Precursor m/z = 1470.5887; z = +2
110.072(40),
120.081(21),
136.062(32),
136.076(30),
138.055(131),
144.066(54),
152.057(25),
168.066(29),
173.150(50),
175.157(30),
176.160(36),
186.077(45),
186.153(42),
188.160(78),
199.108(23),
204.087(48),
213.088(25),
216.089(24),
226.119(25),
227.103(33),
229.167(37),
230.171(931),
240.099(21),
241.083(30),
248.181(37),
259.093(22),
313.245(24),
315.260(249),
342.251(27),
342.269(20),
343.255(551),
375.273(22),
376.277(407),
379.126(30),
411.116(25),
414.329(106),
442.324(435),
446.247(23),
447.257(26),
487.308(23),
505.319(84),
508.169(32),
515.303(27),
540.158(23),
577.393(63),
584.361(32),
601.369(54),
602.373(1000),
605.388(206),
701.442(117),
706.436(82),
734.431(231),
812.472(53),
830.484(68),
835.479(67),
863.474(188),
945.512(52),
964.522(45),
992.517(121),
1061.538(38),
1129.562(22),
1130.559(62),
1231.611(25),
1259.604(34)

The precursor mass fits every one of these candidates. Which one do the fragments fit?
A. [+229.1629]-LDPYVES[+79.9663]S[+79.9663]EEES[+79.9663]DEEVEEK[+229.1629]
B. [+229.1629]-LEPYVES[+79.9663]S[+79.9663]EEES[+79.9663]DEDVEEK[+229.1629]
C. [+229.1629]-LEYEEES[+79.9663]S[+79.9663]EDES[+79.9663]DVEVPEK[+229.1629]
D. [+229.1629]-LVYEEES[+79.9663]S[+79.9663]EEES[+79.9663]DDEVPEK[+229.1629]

D
Matched b and y ions per candidate: 3 for A, 3 for B, 6 for C and 12 for D.

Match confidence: 0.99
Fragment matches:
  136.076 Y immonium
  199.108 internal PE-CO
  227.103 internal PE
  230.171 whole tag
  241.083 internal EE-H2O
  259.093 internal EE
  315.260 a1
  343.255 b1
  376.277 y1
  414.329 a2
  442.324 b2
  487.308 y2-H2O
  505.319 y2
  577.393 a3
  584.361 y3-H2O
  602.373 y3
  605.388 b3
  701.442 y4
  706.436 a4
  734.431 b4
  812.472 y5-H2O
  830.484 y5
  835.479 a5
  863.474 b5
  945.512 y6
  964.522 a6
  992.517 b6
  1061.538 b7-H3PO4
  1129.562 y8-H3PO4